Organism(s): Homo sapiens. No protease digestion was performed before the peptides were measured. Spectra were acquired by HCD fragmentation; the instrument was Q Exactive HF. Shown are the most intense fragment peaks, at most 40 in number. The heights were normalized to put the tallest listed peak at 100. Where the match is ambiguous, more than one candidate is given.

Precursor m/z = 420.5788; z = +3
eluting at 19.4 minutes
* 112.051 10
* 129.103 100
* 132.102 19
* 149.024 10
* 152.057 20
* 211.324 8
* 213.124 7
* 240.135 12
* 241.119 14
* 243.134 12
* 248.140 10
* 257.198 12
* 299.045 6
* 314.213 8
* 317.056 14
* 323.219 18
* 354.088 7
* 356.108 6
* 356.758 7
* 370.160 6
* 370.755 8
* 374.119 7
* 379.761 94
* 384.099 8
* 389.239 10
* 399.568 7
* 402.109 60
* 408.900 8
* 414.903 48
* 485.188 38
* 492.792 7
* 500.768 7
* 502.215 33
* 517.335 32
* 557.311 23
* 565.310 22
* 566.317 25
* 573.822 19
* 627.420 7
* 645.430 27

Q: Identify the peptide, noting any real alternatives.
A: KEEDLKKKEL, probability 99%

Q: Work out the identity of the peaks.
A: y1 132.102; y3 389.239; y4 517.335; y5 645.430; y5 2+ 323.219; y6 2+ 379.761; y9 2+ 566.317; b4 502.215; y2-H2O 243.134; y5-H2O 627.420; y5-H2O 2+ 314.213; y6-H2O 2+ 370.755; y8-H2O 2+ 492.792; y9-H2O 2+ 557.311; b2-H2O 240.135; b2-NH3 241.119; b3-NH3 370.160; b4-NH3 485.188; prec-NH3 3+ 414.903; int KK 257.198; int EED-H2O 356.108; int EED 374.119

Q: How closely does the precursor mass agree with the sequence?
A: The calculated m/z is 420.5784, so the error is +1.0 ppm.